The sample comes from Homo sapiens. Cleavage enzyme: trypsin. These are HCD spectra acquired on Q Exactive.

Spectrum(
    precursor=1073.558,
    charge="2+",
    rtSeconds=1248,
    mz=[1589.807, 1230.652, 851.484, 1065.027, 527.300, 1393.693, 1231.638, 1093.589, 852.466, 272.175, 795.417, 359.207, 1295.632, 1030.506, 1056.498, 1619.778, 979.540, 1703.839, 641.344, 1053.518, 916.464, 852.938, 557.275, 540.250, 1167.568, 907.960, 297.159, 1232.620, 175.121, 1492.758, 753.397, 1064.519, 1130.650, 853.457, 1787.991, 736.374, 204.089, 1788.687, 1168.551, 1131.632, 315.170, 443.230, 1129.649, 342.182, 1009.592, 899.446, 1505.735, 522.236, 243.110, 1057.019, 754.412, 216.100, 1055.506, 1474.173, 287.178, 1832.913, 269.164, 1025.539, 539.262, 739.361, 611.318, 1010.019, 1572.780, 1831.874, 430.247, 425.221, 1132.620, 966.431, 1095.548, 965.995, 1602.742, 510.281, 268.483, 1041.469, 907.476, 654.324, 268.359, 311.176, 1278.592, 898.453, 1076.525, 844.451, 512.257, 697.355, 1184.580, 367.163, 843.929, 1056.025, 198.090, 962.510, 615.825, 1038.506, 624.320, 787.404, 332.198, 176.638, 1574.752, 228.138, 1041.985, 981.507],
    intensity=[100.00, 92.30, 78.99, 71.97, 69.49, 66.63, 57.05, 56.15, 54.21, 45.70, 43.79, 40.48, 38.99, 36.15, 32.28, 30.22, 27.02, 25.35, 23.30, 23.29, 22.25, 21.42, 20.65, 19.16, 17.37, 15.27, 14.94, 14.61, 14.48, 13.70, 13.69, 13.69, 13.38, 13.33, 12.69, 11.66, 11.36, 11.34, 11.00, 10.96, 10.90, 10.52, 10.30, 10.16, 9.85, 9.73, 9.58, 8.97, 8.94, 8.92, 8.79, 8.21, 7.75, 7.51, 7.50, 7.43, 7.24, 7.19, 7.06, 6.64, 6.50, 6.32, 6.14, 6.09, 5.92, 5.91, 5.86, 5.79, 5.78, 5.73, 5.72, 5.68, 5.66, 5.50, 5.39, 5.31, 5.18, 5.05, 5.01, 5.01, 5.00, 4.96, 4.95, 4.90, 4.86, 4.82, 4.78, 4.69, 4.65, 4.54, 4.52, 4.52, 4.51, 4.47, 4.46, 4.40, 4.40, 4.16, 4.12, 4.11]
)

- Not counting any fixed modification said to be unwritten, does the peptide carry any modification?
  The answer is no.

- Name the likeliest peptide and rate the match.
  AGSVQNPVYHNQPLNPAPSR (prob. 99%)

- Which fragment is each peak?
  y1 (175.121), y3 (359.207), y4 (430.247), y5 (527.300), y6 (641.344), y7 (754.412), y8 (851.484), y9 (979.540), y10 (1093.589), y11 (1230.652), y11^2 (615.825), y12 (1393.693), y12^2 (697.355), y13 (1492.758), y14 (1589.807), y14^2 (795.417), y17^2 (965.995), b3 (216.100), b4 (315.170), b5 (443.230), b6 (557.275), b7 (654.324), b8 (753.397), b9 (916.464), b10 (1053.518), b11 (1167.568), b12 (1295.632), b14 (1505.735), b15 (1619.778), y3-NH3 (342.182), y5-NH3 (510.281), y6-NH3 (624.320), y9-NH3 (962.510), y14-NH3 (1572.780), y15-NH3^2 (843.929), y16-H2O^2 (907.476), y16-NH3^2 (907.960), b3-H2O (198.090), b4-H2O (297.159), b5-H2O (425.221), b6-H2O (539.262), b6-NH3 (540.250), b8-NH3 (736.374), b9-H2O (898.453), b9-NH3 (899.446), b12-NH3 (1278.592), parent-NH3^2 (1065.027), internal-VQ (228.138), internal-QN (243.110), internal-NPV (311.176), internal-PVYHNQ (739.361)